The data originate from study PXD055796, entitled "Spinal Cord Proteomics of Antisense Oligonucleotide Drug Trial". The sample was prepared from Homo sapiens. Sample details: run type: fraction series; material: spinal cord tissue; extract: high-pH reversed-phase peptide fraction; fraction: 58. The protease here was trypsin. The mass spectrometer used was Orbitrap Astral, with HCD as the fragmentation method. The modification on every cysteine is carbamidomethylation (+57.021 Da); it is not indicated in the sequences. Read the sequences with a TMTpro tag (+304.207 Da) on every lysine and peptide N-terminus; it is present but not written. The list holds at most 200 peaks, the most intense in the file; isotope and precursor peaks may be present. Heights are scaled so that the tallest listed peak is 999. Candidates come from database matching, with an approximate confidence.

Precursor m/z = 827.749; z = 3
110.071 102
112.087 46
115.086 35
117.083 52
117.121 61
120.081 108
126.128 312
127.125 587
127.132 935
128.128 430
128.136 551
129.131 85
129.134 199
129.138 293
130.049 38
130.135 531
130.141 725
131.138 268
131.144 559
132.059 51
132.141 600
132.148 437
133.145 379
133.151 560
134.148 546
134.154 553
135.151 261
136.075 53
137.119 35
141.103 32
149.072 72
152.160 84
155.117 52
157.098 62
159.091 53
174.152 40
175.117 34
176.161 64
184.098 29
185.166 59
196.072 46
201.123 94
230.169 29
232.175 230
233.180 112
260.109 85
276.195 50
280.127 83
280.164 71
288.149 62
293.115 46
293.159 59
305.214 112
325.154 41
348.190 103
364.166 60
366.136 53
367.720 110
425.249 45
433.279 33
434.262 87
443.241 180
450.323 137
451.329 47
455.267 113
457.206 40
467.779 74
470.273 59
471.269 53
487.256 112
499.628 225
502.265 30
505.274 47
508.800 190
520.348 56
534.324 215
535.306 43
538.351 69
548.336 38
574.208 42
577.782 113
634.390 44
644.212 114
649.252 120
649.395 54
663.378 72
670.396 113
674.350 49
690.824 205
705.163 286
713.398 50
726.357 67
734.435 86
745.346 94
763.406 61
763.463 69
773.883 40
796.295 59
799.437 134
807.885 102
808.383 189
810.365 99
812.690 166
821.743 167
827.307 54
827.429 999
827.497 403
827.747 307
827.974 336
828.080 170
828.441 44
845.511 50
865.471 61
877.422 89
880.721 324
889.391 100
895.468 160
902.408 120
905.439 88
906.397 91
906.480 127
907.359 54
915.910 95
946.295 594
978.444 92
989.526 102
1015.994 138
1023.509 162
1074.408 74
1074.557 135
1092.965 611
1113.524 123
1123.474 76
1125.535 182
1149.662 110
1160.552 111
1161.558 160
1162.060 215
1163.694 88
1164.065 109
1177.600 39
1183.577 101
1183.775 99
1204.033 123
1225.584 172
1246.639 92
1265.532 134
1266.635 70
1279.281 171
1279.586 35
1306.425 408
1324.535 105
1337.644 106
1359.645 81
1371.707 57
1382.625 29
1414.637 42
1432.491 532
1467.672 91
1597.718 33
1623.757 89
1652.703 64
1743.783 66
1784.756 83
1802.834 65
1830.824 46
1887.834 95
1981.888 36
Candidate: GLCRDEEDTSFESLSK
Confidence: highly likely
Backbone bonds with an ion: 8 of 15 | Protein match: TRAF family member-associated NF-kappa-B activator (TANK, Q92844) | Order not shown by the fragments: G1-D5, E6-D8, S15-K16
Peak labels:
538.351	y2
434.262	y5^2+
906.480	b5
1279.586	b8
690.824	b9^2+
1467.672	b10
1743.783	b12
1830.824	b13
915.910	b13^2+
425.249	y5-H2O^2+
1597.718	b11-NH3
821.743	precursor-H2O^3+
112.087	immonium R-NH3
120.081	immonium F
305.214	tag ion
126.128	tag reporter
127.125	tag reporter
127.132	tag reporter
128.128	tag reporter
128.136	tag reporter
129.131	tag reporter
129.134	tag reporter
129.138	tag reporter
130.135	tag reporter
130.141	tag reporter
131.138	tag reporter
131.144	tag reporter
132.141	tag reporter
132.148	tag reporter
133.145	tag reporter
133.151	tag reporter
134.148	tag reporter
134.154	tag reporter
135.151	tag reporter